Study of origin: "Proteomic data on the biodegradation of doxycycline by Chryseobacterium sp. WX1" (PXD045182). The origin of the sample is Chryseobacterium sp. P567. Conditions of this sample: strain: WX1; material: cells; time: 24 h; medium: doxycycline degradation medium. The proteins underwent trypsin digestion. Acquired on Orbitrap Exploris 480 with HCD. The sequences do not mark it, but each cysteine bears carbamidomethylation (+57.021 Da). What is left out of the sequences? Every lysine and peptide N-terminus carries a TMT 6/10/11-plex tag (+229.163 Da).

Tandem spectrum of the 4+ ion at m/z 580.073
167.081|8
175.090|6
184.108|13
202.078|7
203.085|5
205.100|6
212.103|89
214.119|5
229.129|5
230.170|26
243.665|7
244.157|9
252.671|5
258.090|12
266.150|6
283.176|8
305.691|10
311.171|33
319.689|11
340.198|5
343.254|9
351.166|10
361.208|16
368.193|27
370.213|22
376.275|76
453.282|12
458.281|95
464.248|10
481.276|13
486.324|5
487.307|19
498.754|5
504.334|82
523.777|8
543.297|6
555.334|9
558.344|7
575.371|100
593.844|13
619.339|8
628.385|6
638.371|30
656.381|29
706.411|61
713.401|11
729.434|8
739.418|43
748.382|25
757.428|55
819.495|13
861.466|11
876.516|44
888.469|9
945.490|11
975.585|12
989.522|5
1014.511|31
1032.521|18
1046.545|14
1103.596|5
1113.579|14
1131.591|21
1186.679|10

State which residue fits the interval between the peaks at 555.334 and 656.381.
Observed 101.047, residue mass 101.048, matched to threonine (T).

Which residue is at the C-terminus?
Lysine [K].

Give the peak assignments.
376.275: y1, 504.334: y2, 252.671: y2^2, 575.371: y3, 706.411: y4, 819.495: y5, 876.516: y6, 975.585: y7, 1186.679: y9, 593.844: y9^2, 343.254: b1, 458.281: b2, 555.334: b3, 656.381: b4, 757.428: b5, 888.469: b6, 945.490: b7, 1032.521: b8, 1131.591: b9, 486.324: y2-H2O, 487.307: y2-NH3, 244.157: y2-NH3^2, 558.344: y3-NH3, 638.371: b4-H2O, 739.418: b5-H2O, 1014.511: b8-H2O, 1113.579: b9-H2O, 628.385: a4, 729.434: a5, 1103.596: a9, 175.090: internal MA-CO, 184.108: internal PN-CO, 203.085: internal MA, 212.103: internal PN, 214.119: internal NV, 311.171: internal VPN, 368.193: internal PNVG, 481.276: internal PNVGL, 230.170: tag ion

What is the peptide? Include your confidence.
LDPTTMGSVPNVGLMAQK
How sure: 99%

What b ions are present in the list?
b1, b2, b3, b4, b5, b6, b7, b8 and b9.

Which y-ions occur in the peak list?
y1, y2, y3, y4, y5, y6, y7 and y9.